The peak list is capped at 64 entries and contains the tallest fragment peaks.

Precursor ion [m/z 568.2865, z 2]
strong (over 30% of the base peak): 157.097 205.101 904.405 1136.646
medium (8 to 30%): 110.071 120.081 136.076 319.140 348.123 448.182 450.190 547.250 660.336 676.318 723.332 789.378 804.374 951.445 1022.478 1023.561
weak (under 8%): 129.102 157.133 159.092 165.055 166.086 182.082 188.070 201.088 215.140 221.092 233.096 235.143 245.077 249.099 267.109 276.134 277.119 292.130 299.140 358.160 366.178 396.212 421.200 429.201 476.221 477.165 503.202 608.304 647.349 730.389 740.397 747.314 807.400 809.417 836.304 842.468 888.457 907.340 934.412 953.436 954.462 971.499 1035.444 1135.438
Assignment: LAFQNRNSW [confident]
Mods: none | Calculated monoisotopic mass: 1134.5570 Da | Error: +1.2 ppm | Share of listed intensity explained: 18% | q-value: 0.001 | Source protein: Integrin alpha-X (ITGAX, P20702) | Species: Homo sapiens | Residues the ladder does not order: N5-R6
Assignments: y1+ 205.101, F immonium 120.081, y7+ 951.445, y6+ 804.374, y8+ 1022.478, y5+ 676.318, a2+ 157.133, b6+ 730.389, W immonium 159.092, y2+ 292.130, y7-NH3+ 934.412, y7++ 476.221
Probable co-eluting peptide: TMDELVEHY/2 at m/z 568.75, with y1+ 182.082, b2+ 233.096, y2+ 319.140, b3+ 348.123, y3+ 448.182, b4+ 477.165, y4+ 547.250, y5+ 660.336, y6+ 789.378, y7+ 904.405, y8+ 1035.444

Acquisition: Organism: Homo sapiens. Was there a digestion step? No, the peptides were measured without protease treatment. The instrument was Orbitrap Ascend.